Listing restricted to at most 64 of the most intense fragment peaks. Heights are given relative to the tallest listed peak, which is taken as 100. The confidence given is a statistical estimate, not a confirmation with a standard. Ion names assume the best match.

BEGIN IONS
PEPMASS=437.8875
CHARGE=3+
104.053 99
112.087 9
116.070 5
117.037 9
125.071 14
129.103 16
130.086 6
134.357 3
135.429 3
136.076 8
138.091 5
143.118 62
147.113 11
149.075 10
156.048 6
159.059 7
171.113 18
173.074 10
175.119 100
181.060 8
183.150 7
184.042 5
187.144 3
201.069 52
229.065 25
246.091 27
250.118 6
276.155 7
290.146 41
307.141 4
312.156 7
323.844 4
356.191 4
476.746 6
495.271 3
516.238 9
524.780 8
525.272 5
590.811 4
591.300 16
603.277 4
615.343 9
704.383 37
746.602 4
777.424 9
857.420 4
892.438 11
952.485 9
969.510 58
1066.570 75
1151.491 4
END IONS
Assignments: y1+ 175.119, y2+ 290.146, y4+ 516.238, y5+ 603.277, y8+ 969.510, y8+++ 323.844, y9+ 1066.570, y9+++ 356.191, y10++ 590.811, b2+ 246.091, y8-NH3+ 952.485, y8-NH3++ 476.746, y9-H2O++ 524.780, y9-NH3++ 525.272, b2-NH3+ 229.065, imm. M 104.053, imm. R-NH3 112.087
Top candidate: MNPPLRSPEDR - very strong
Calculated monoisotopic mass: 1310.6401 Da | Mass error: +0.4 ppm | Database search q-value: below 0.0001 | Order not fixed by the main ion series: P4-R6, P8-E9

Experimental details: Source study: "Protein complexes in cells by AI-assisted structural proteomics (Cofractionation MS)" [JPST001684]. The sample was prepared from Bacillus subtilis subsp. subtilis str. 168. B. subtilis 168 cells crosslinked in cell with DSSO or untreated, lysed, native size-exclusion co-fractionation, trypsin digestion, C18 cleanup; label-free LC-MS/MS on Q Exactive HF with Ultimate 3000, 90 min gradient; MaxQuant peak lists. Experimental condition: strain: 168. Digestion: trypsin.